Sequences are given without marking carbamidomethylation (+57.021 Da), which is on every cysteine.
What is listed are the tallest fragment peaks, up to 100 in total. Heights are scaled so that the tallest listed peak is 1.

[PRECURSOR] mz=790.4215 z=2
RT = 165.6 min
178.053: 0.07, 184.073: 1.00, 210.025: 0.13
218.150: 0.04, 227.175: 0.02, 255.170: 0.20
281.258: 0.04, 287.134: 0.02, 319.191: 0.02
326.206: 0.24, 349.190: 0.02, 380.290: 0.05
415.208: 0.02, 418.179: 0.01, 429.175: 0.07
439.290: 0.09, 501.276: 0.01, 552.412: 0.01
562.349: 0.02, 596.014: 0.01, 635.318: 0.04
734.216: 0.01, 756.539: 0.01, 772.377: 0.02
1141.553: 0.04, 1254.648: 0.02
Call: (+27.99)-LLALYETISQAMKA
ID confidence: about even
Other possibilities: nothing close
Fragment assignments: 218.150 y2 | 227.175 a2 | 255.170 b2 | 287.134 SQA internal | 326.206 b3 | 349.190 y3 | 439.290 b4 | 635.318 y6 | 1141.553 y10 | 1254.648 y11

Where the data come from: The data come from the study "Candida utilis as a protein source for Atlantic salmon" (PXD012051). The analysed material came from Salmo salar. Experimental condition: material: blood plasma. The protein sample was treated with trypsin for digestion. Note that the instrument was Q Exactive.